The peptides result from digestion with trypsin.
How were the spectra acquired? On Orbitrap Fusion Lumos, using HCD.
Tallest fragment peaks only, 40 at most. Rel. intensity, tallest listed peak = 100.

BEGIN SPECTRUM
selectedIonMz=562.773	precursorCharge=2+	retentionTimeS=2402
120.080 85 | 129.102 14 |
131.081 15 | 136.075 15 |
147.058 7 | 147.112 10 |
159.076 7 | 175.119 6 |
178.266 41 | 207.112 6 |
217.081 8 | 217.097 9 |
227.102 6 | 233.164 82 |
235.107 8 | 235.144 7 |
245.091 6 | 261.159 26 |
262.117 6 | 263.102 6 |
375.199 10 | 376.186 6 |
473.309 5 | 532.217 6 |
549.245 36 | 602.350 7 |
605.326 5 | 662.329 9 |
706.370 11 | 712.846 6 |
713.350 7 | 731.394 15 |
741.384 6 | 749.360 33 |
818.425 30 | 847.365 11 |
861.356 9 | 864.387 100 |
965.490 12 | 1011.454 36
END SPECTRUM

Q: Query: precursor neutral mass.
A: Take the m/z, subtract 1.00728, multiply what remains by 2, and you get 1123.531 Da.

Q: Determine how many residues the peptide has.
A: 9 residues in total.

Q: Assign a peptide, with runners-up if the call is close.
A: LFDSIC[+71.0371]NNK
Chance of being right: 0.90

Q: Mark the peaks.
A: 864.387 is b7 | 120.080 is imm F | 233.164 is a2 | 1011.454 is y8 | 549.245 is y4 | 749.360 is y6 | 261.159 is b2 | 129.102 is y1-H2O | 847.365 is b7-NH3 | 375.199 is y3 | 147.112 is y1 | 662.329 is y5 | 235.107 is FD-CO internal | 376.186 is b3 | 532.217 is y4-NH3 | 263.102 is FD internal